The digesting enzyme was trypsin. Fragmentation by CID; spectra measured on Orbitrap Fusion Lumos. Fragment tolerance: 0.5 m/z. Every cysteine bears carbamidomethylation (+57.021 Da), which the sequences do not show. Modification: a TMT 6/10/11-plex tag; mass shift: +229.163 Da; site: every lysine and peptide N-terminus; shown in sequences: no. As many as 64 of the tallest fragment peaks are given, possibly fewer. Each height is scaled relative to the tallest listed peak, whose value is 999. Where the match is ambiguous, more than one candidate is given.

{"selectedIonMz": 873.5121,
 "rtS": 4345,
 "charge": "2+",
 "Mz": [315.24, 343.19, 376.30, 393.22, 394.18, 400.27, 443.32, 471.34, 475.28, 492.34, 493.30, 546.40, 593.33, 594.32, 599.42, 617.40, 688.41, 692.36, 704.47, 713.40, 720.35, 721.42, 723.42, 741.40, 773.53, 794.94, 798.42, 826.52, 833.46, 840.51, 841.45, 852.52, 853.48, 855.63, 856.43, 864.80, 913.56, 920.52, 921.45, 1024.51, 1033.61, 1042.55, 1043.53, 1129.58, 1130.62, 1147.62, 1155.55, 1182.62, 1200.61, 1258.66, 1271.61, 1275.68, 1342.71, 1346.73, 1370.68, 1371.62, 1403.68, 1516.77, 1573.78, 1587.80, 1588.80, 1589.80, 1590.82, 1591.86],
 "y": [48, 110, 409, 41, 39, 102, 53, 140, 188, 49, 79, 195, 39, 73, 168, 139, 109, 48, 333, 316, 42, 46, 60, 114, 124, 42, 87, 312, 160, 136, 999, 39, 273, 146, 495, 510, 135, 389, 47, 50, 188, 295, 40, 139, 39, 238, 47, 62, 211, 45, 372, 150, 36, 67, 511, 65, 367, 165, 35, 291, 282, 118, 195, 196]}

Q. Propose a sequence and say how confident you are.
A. LGAQNLSESAAVK
Confidence: very strong

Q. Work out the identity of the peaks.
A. 376.30 = y1, 475.28 = y2, 546.40 = y3, 617.40 = y4, 704.47 = y5, 833.46 = y6, 920.52 = y7, 1033.61 = y8, 1147.62 = y9, 1275.68 = y10, 1346.73 = y11, 1403.68 = y12, 343.19 = b1, 400.27 = b2, 471.34 = b3, 713.40 = b5, 826.52 = b6, 913.56 = b7, 1042.55 = b8, 1129.58 = b9, 1200.61 = b10, 1271.61 = b11, 1370.68 = b12, 1258.66 = y10-NH3, 1024.51 = b8-H2O, 1182.62 = b10-H2O, 315.24 = a1, 443.32 = a3, 1342.71 = a12, 599.42 = b4 or y4-H2O, 864.80 = p-H2O^2, 921.45 = y7 iso1, 1043.53 = b8 iso1, 1371.62 = b12 iso1

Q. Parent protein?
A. Parkinson disease protein 7 (PARK7, Q99497), residues 77 to 89.

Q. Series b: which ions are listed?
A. b1, b2, b3, b5, b6, b7, b8, b9, b10, b11 and b12.

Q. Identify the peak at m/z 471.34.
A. m/z 471.34: b3, the first 3 residues (LGA), charge 1+.